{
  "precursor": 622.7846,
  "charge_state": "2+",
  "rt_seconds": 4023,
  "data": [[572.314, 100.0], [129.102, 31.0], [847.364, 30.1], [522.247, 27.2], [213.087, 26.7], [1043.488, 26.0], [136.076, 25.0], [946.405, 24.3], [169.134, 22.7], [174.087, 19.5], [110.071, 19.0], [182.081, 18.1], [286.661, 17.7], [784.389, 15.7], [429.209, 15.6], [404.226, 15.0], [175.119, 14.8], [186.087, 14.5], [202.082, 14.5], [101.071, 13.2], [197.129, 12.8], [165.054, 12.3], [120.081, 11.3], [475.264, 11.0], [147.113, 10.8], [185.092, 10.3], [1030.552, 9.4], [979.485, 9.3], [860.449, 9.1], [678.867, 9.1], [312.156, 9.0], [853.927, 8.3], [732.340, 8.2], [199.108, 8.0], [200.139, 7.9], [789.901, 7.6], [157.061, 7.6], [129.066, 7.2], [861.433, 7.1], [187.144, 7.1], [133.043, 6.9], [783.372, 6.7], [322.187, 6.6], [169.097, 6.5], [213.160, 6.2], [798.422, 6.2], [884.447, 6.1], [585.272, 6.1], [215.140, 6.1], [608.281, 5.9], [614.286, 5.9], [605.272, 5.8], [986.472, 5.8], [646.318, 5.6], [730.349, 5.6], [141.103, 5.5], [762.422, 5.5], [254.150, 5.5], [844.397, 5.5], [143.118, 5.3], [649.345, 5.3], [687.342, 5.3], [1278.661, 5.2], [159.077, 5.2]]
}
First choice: NSPVDFYM[Oxidation]QK
Chance of being right: 0.99
Elemental formula: C55H81N13O18S; Error: +0.3 ppm; Intensity explained: 30%; Cleavages seen: 5 of 9; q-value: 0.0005; Residues the ladder does not order: N1-S2, P3-V4, Y7-Q9
Peak labels: y1 (147.11), y4 (585.27), y5 (732.34), y6 (847.36), y8 (1043.49), y8++ (522.25), b2 (202.08), y1-H2O (129.10), y6-CH4SO (783.37), y8-CH4SO (979.49), a2 (174.09), PVD internal (312.16), imm(Q) (101.07), imm(F) (120.08), imm(Y) (136.08)
Another precursor seems to contribute: AKNDPGFNTLAIHAGAQPDPATGAR (4+, m/z 623.32): y1 (175.12), b2 (200.14), y4 (404.23), b4 (429.21), y5 (475.26), y6 (572.31), y7 (687.34), b7 (730.35), b8 (844.40)

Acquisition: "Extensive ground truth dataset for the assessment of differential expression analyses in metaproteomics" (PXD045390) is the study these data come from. The protease used was trypsin. Measured on Orbitrap Exploris 480 (HCD).